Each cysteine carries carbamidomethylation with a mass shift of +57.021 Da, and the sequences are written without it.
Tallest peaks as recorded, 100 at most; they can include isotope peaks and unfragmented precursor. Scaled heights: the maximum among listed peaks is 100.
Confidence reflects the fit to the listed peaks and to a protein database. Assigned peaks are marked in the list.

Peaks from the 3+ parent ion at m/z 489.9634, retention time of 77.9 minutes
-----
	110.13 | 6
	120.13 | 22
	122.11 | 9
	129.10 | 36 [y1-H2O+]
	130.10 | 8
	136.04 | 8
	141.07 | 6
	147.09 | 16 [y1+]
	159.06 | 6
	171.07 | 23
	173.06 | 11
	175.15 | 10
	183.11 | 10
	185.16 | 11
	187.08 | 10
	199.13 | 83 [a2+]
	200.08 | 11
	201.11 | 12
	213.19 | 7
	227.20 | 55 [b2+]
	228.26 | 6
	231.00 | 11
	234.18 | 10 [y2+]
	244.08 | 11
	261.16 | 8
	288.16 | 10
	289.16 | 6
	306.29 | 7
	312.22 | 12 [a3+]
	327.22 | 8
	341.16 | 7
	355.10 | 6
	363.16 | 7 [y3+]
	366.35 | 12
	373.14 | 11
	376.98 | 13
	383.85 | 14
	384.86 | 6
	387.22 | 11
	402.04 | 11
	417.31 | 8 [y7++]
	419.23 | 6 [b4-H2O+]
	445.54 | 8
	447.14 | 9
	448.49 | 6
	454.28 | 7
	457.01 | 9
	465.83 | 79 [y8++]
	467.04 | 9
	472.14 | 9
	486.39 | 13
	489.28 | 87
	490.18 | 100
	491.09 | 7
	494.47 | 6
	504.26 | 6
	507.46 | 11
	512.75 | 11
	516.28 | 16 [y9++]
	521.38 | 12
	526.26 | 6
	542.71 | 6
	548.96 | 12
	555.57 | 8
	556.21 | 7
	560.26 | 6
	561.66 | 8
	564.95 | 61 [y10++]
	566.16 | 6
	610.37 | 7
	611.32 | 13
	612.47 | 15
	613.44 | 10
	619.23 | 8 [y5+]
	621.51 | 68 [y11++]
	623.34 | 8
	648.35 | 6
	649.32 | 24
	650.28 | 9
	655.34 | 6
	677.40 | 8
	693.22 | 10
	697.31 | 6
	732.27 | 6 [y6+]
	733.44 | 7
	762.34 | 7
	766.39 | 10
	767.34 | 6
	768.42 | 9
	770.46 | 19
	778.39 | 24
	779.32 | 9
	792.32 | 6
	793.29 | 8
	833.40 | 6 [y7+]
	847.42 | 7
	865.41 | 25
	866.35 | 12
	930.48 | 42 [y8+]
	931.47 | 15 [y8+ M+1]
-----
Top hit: LLLPTPTIKQESK
Assignment confidence: 99%
Molecular formula: C67H118N16O20
Theoretical neutral mass: 1466.8708 Da
Intensity explained: 36%
Protein match: Cell division cycle and apoptosis regulator protein 1 (Ccar1, Q8CH18)
Protein positions: 1000-1012
Species: Mus musculus
Observed mass: 1466.868 Da
Order not shown by the fragments: K9-Q10

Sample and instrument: The sample was sourced from Mus musculus. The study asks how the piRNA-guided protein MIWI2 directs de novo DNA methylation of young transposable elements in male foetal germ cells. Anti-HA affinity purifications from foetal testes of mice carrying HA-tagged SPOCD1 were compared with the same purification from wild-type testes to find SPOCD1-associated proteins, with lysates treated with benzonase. E16.5 foetal testes (50 per replicate) lysed hypotonically, benzonase-treated, anti-HA magnetic bead IP, Rapigest elution, trypsin digestion, STAGE-tip desalting; nanoLC (50 cm EasySpray) on Orbitrap Fusion Lumos, label-free DDA. The sample: material: foetal testis; time: embryonic day 16.5; genotype: Spocd1 HA-tagged (Spocd1HA/+); treatment: benzonase; extract: anti-HA immunoprecipitation. Protease used: trypsin. The instrument in this experiment was Orbitrap Fusion Lumos; ions were fragmented by HCD. The fragment scans are low resolution (about ±0.5 m/z).